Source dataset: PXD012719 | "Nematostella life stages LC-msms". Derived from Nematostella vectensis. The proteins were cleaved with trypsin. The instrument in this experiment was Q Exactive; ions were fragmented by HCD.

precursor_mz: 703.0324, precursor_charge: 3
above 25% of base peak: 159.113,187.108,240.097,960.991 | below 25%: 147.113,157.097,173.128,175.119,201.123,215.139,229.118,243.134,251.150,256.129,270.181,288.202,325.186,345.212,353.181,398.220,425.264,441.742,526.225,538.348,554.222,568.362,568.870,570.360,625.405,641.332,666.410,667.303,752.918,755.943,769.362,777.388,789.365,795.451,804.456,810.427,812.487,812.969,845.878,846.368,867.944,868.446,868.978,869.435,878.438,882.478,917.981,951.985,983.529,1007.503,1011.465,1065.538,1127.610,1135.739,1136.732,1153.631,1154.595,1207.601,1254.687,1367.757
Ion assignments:
m/z 175.119: y1 +R
m/z 288.202: y2 +L
m/z 425.264: y3 +H
m/z 538.348: y4 +I
m/z 666.410: y5 +Q
m/z 795.451: y6 +E
m/z 398.220: y6^2+
m/z 882.478: y7 +S
m/z 441.742: y7^2+
m/z 983.529: y8 +T
m/z 1153.631: y10 +GL
m/z 1254.687: y11 +T
m/z 1367.757: y12 +L
m/z 752.918: y13^2+ +H
m/z 810.427: y14^2+ +D
m/z 867.944: y15^2+ +D
m/z 960.991: y17^2+ +SV
m/z 187.108: b2 +SV
m/z 1011.465: b10
m/z 951.985: y17-H2O^2+
m/z 256.129: b3-H2O
m/z 1207.601: b12-H2O
m/z 159.113: a2
m/z 215.139: LT internal
m/z 251.150: HL internal
m/z 868.446: y15^2+ 13C
Putative peptide: SVSVDDHLTGLTSEQIHLR, firm, 99%
Modifications: none
Matched intensity: 52%
Cleavages seen: 16 of 18
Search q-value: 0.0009
Protein: Isovaleryl-CoA dehydrogenase, mitochondrial (NEMVEDRAFT_v1g194219, A7SWC2)
Cleavage: one end was not made by the enzyme
Stretches of unproven order: S1-V2, S3-V4